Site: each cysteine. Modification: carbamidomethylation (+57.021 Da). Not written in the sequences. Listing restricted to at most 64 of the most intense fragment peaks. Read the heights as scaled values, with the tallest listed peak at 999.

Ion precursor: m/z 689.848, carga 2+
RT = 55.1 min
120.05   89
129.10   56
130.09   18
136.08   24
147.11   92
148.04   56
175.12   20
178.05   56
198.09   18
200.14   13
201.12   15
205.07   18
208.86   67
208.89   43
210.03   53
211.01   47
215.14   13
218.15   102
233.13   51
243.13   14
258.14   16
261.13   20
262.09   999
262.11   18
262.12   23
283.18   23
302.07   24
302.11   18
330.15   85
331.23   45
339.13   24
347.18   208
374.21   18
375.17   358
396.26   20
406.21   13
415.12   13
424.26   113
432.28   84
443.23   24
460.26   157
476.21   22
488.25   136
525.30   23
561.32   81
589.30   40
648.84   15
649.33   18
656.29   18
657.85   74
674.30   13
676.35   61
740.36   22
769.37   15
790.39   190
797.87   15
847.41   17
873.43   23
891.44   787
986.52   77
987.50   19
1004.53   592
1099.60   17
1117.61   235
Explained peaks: 147.11: y1 +K, 218.15: y2 +A, 331.23: y3 +L, 432.28: y4 +T, 676.35: y6 +DE, 790.39: y7 +N, 891.44: y8 +T, 1004.53: y9 +L, 1117.61: y10 +I, 262.09: b3 +GGM[Oxidation], 375.17: b4 +I, 488.25: b5 +L, 589.30: b6 +T, 129.10: y1-H2O, 130.09: y1-NH3, 200.14: y2-H2O, 201.12: y2-NH3, 873.43: y8-H2O, 986.52: y9-H2O, 987.50: y9-NH3, 1099.60: y10-H2O, 198.09: b3-CH4SO, 424.26: b5-CH4SO, 525.30: b6-CH4SO, 347.18: a4, 460.26: a5, 657.85: p-CH4SO++, 205.07: internal-GM[Oxidation], 215.14: internal-LT, 233.13: internal-M[Oxidation]I-CO, 261.13: internal-M[Oxidation]I, 374.21: internal-M[Oxidation]IL
Proposed sequence: GGM[Oxidation]ILTNDETLAK, 99%
Mods: oxidation on M3 | Chemical formula: C57H99N15O22S | Matched intensity: 82% | Cleavages seen: 9 of 12 | Neutral mass: 1377.681 Da | Order not fixed by the main ion series: G1-M3, D8-E9

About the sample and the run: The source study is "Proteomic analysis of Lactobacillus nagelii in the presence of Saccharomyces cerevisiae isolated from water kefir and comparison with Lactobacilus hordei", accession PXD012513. Sample conditions: organism: Liquorilactobacillus hordei; strain: TMW 1.1822; material: whole culture cells; treatment: none (single culture); time: 10 hour; medium: water kefir medium. Digestion: trypsin. Fragmentation by HCD; spectra measured on Q Exactive HF.